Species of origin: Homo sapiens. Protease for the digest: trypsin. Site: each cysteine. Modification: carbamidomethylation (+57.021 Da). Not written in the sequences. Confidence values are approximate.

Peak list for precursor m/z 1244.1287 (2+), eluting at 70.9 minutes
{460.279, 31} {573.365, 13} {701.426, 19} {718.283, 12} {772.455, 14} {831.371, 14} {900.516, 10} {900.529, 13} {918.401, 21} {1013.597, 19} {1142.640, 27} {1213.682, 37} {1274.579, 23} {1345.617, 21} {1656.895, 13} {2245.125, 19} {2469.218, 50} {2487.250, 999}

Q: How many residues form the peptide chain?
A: Residues: 23.

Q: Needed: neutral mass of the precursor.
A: 2486.243 Da. Working: subtract the proton mass 1.00728 from the m/z, then multiply by 2.

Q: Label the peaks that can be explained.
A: 460.279 is y4 | 573.365 is y5 | 701.426 is y6 | 772.455 is y7 | 900.516 is y8 | 1013.597 is y9 | 1142.640 is y10 | 1213.682 is y11 | 1656.895 is y15 | 2245.125 is y21 | 718.283 is b7 | 831.371 is b8 | 918.401 is b9 | 1274.579 is b12 | 1345.617 is b13 | 2487.250 is p

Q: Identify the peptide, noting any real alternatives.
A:
#1 LEGDSTDLSDQIAELQAQIAELK (99%)

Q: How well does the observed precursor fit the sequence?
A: The theoretical value, m/z 1244.1267, yields a relative error of +1.6 ppm.

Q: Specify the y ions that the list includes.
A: y4, y5, y6, y7, y8, y9, y10, y11, y15 and y21.

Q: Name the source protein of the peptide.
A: Myosin-9 (MYH9, P35579), residues 1053 to 1075.

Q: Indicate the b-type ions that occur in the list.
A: b7, b8, b9, b12 and b13.